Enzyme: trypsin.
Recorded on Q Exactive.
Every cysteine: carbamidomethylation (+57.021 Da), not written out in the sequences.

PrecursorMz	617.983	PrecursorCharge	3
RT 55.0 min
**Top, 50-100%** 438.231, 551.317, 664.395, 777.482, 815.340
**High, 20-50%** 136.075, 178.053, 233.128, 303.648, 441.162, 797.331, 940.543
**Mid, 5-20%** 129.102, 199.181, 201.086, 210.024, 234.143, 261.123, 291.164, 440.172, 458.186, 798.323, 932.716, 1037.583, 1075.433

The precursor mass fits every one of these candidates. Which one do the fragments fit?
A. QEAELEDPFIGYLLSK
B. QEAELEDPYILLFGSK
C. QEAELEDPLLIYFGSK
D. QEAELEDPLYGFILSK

Candidate B. Looking at matched b and y ions, we get 5 for A, 10 for B, 7 for C and 6 for D.

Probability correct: 99%
Peak labels: 234.143 y2 +SK, 291.164 y3 +G, 438.231 y4 +F, 551.317 y5 +L, 664.395 y6 +L, 777.482 y7 +I, 940.543 y8 +Y, 1037.583 y9 +P, 458.186 b4, 815.340 b7 +LED, 1075.433 b9 +PY, 129.102 y1-18, 440.172 b4-18, 441.162 b4-17, 797.331 b7-18, 201.086 EA internal, 233.128 PY-28 internal, 261.123 PY internal, 136.075 Imm-Y